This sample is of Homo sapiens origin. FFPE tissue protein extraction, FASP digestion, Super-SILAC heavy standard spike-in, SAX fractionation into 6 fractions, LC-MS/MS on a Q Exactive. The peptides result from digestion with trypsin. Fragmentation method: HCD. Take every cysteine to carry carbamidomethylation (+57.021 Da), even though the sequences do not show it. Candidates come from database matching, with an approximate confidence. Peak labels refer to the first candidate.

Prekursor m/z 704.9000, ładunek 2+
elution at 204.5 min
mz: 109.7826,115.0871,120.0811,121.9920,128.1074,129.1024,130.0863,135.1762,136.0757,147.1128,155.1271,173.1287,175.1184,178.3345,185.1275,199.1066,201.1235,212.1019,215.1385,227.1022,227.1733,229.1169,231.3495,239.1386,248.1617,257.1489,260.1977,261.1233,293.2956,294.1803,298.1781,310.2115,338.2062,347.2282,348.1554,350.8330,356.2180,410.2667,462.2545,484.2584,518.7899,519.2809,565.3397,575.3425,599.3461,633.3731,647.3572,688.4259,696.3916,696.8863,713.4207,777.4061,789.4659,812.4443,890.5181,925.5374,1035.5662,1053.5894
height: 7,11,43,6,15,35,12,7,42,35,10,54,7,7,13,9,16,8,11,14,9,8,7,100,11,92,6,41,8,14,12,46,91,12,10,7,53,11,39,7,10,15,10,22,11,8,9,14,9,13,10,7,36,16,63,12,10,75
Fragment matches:
a1 128.11
y1-H2O 129.10
y1-NH3 130.09
imm Y 136.08
y1 147.11
TV-CO internal 173.13
TV internal 201.12
TL internal 215.14
LI internal 227.17
ID internal 229.12
b2-H2O 239.14
y2 248.16
b2 257.15
b3-H2O 338.21
y3 347.23
b3 356.22
y4 462.25
b4 519.28
y5 575.34
y6 688.43
prec-NH3(2+) 696.39
y7 789.47
y8 890.52
y9-H2O 1035.57
y9 1053.59
Best match: (ac)-LTVYTTLIDVTK
Confidence in the match: 0.99
Also possible: n/a
Modified residues: acetylation on the N-terminus | Theoretical neutral mass: 1407.7861 Da | Precursor mass error: -0.5 ppm | Explained intensity: 68% | From protein: Acid ceramidase (ASAH1, Q13510) | Organism: Homo sapiens | Neutral mass: 1407.785 Da | Residues the ladder does not order: L1-T2